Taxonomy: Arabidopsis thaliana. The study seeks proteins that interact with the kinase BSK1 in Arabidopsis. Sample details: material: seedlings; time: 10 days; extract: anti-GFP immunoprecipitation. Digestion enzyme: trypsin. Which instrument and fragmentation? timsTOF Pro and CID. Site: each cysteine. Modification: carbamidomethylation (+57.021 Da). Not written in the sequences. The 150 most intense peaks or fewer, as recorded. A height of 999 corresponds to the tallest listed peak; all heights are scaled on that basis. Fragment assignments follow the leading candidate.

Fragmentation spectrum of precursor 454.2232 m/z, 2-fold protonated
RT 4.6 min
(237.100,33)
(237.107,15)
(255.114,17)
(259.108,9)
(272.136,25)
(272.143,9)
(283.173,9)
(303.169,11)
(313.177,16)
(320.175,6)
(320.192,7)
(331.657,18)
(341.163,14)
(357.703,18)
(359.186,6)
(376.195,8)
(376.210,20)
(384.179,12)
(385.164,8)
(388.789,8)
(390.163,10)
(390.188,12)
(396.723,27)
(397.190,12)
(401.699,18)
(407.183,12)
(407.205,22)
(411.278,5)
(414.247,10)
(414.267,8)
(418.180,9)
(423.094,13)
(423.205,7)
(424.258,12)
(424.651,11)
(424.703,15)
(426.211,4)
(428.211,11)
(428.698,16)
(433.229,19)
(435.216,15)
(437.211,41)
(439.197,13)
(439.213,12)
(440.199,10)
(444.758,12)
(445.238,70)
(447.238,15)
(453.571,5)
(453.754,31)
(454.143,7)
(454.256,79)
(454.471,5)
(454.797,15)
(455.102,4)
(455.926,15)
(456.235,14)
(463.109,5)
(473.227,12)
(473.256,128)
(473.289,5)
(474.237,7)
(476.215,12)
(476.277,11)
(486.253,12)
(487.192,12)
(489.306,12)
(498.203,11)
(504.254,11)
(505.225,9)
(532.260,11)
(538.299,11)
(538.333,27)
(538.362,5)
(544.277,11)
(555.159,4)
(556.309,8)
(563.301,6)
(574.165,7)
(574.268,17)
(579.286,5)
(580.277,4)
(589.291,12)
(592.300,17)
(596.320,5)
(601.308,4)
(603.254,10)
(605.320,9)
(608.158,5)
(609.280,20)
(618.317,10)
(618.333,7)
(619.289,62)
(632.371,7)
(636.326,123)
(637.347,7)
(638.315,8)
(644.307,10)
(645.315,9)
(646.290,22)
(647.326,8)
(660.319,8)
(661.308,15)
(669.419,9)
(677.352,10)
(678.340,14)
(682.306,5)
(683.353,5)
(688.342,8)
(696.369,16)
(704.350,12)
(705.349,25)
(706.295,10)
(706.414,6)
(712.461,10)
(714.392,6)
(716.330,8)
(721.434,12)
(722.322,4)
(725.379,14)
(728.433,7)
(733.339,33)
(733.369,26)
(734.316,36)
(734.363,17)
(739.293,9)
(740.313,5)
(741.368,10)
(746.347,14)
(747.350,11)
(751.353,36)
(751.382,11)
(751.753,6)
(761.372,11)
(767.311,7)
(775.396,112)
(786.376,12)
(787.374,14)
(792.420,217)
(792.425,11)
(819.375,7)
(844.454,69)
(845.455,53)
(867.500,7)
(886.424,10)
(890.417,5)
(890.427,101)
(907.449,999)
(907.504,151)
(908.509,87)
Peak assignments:
m/z 376.195: y3
m/z 473.256: y4
m/z 636.326: y5
m/z 792.420: y6
m/z 272.136: b2
m/z 532.260: b4
m/z 619.289: b5
m/z 733.339: b6
m/z 456.235: y4-17
m/z 618.317: y5-18
m/z 775.396: y6-17
m/z 255.114: b2-17
m/z 418.180: b3-17
m/z 407.205: a3
m/z 907.449: precursor
Proposed sequence: DRYPSNR
Probability correct: 0.95
Competing matches: n/a
Modified residues: none
Elemental formula: C37H58N14O13
Theoretical neutral mass: 906.4308 Da
Matched intensity: 46%
Measured neutral mass: 906.432 Da
Order not fixed by the main ion series: none